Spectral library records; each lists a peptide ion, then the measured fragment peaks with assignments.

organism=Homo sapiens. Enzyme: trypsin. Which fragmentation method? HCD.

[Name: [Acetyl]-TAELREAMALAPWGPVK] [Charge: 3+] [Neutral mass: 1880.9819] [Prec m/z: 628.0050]
m/z (Th)	intensity	label
1201.595	2
1199.621	10	b11
1171.606	2
1128.572	19	b10
1100.581	6	a10
1069.578	3	y10
1056.561	2
1015.488	89	b9
987.491	14	a9
944.453	44	b8
938.542	12	y9
917.452	2
916.459	5	a8
883.507	2
869.977	7	y16++
867.513	17	y8
834.965	2
820.489	2
813.411	41	b7
799.445	2
786.408	2
785.420	6	a7
770.428	8
769.929	2	y14++
756.421	2
754.426	36	y7
742.377	15	b6
718.138	1
683.387	100	y6
672.350	2
672.092	2
670.343	1
665.381	5
647.415	2
614.338	2
608.318	1
605.303	2
599.338	2
596.318	2
586.336	15	y5
555.289	2
537.281	7	internal PWGPV
508.247	5	b9++
472.730	2	b8++
407.209	9	b7++
400.255	29	y4
372.192	1
353.218	2	internal ALAP
343.235	10	y3
342.198	23	y6++
341.160	2	internal PWG
284.141	4	internal PW
258.146	2
256.144	2	internal PW-CO
214.179	1
201.087	2	internal AE
197.092	2	b2-H2O
185.128	5	internal AL
159.092	2	imm. W
157.134	3	internal AL-CO
157.097	2
155.082	2	internal GP
147.113	6	y1
130.087	2	y1-NH3
Assignment confidence: 99%

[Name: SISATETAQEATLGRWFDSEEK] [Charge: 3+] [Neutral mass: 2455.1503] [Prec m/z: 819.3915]
m/z (Th)	intensity	label
1128.524	51	y20++
1119.517	10	y20-H2O++
1085.499	11
1085.012	12	y19++
1079.028	7
1078.041	9
1049.497	22	y18++
1042.508	5
999.456	9
998.970	14	y17++
990.449	7	y17-NH3++
965.981	3
960.986	56
952.469	5
940.396	3	y7
934.445	22	y16++
910.461	19
883.916	10	y15++
853.442	20
848.396	7	y14++
813.375	2
807.715	3
788.447	6
784.369	6	y13++
780.897	3
779.905	20
747.012	7
737.002	9
736.668	6
722.891	8
722.401	9
713.025	16
707.341	7
693.985	4
689.341	6
635.313	5
561.327	4
492.230	16	y4
432.283	3
336.153	7
288.155	7	b3
276.155	6	y2
270.145	9	b3-H2O
260.196	6
235.107	17
231.097	3	internal TE
228.134	3
216.098	6
213.086	5	internal TE-H2O
207.113	43
203.102	2	y3++
201.124	24	b2
187.107	7
173.129	100	a2
173.093	3	internal AT
159.113	7
159.077	3	internal SA
147.113	14	y1
136.076	45
131.082	5	internal SA-CO
130.086	6	y1-NH3
129.102	10	y1-H2O
128.107	3
120.081	3	imm. F
Assignment confidence: 99%

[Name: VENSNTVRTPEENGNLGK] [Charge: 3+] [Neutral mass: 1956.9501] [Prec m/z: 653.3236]
m/z (Th)	intensity	label
1526.714	9
1498.698	5
1415.692	4
1413.650	12
1299.602	12
1212.577	4
1128.537	10
1002.488	7
957.460	18	y9
935.926	5
935.439	9
929.951	41	y17++
921.437	31	y17-NH3++
920.948	11	y17-H2O++
912.445	11
873.423	4
865.428	100	y16++
856.917	35	y16-NH3++
856.430	14	y16-H2O++
847.912	7
813.392	8
808.905	30	y15++ isotope
808.406	27	y15++
799.902	4	y15-NH3++
773.392	9
764.888	26	y14++
731.371	12	y7
727.352	6
716.660	9
716.402	8
714.346	4	y7-NH3
712.657	4
707.871	21	y13++
672.349	7
657.347	19	y12++
645.354	10
644.778	9
644.625	4
630.553	10
630.350	8
630.155	10
623.362	17
608.318	10
607.804	14	y11++
602.323	12	y6
596.854	8
589.820	18
508.219	4
488.285	11	y5
454.305	7
372.696	8
343.162	8	b3
317.218	18	y3
285.135	4
284.173	8
244.093	4	internal EN
229.118	60	b2
226.083	4	internal EN-H2O
204.134	27	y2
202.083	7	internal NS
201.123	78	a2
186.124	8	y2-H2O
183.113	8
147.113	15	y1
Assignment confidence: 99%

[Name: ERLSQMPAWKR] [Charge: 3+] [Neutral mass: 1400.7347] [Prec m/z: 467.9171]
m/z (Th)	intensity	label
788.422	4	y6
745.364	16	b6
728.371	10
719.422	3
717.368	20	a6
700.352	3
669.375	3
657.381	100	y5
640.349	8	y5-NH3
619.343	2
614.324	76	b5
597.304	4	b5-NH3
596.314	7	b5-H2O
587.342	3
586.330	14	a5
584.313	5
560.329	31	y4
537.292	2
503.293	12
489.292	24	y3
486.269	10	b4
485.282	12	internal RLSQ
483.228	2
472.264	3	y3-NH3
466.251	3
451.218	4
450.244	3
405.208	2
381.226	4	b3-H2O
355.175	4	internal PAW
345.213	2
335.186	3
329.194	23	y5++
326.675	4
317.668	3
315.181	3	internal WK
303.213	7	y2
298.661	3	b5-H2O++
298.155	4
286.185	2	y2-NH3
286.150	5	b2
284.663	5
269.124	3	b2-NH3
268.139	3	b2-H2O
246.156	3
215.138	4
209.104	5
201.123	2	internal LS
192.076	2
187.144	9
183.113	3	internal LS-H2O
175.119	32	y1
169.097	6	internal PA
159.091	9	imm. W
158.092	4	y1-NH3
157.134	4
147.113	5
141.102	8	internal PA-CO
136.076	7
130.086	2
129.102	14
129.066	2
120.081	4
110.072	5
Assignment confidence: 99%

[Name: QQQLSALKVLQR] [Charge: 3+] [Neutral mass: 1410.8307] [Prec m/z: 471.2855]
m/z (Th)	intensity	label
1027.660	4	y9
914.576	19	y8
827.543	10	y7
756.506	23	y6
751.408	12	b7-H2O
717.919	4
643.423	71	y5
638.324	24	b6-H2O
633.878	5	y11-NH3++
625.366	11
620.313	11
610.330	4
603.994	7
584.361	7
578.361	4	y10++
569.850	22	y10-NH3++
569.357	10	y10-H2O++
567.333	4
567.287	7	b5-H2O
549.276	9
546.645	5
515.329	100	y4
514.333	18	y9++
508.302	9
485.291	5
480.255	11	b4-H2O
468.265	4
465.279	13	parent-H2O+++
457.791	45	y8++
441.268	7
419.192	7
416.260	55	y3
414.275	10	y7++
383.191	5
378.757	12	y6++
368.156	21	b3-NH3
367.171	12	b3-H2O
365.181	5
351.129	17
323.134	5
322.215	18	y5++
313.702	4	y5-NH3++
303.177	15	y2
286.150	7	y2-NH3
275.142	4
272.160	5	internal LSA
257.124	9	b2
254.150	8	internal LSA-H2O
242.186	8	internal LK
242.149	7	internal QL
240.097	34	b2-NH3
239.113	12	b2-H2O
214.154	8	internal QL-CO
212.102	11
197.128	6
196.144	4
195.076	4
175.119	17	y1
146.092	6
131.081	5
129.102	60
129.066	24
128.081	5
120.080	9
Assignment confidence: 99%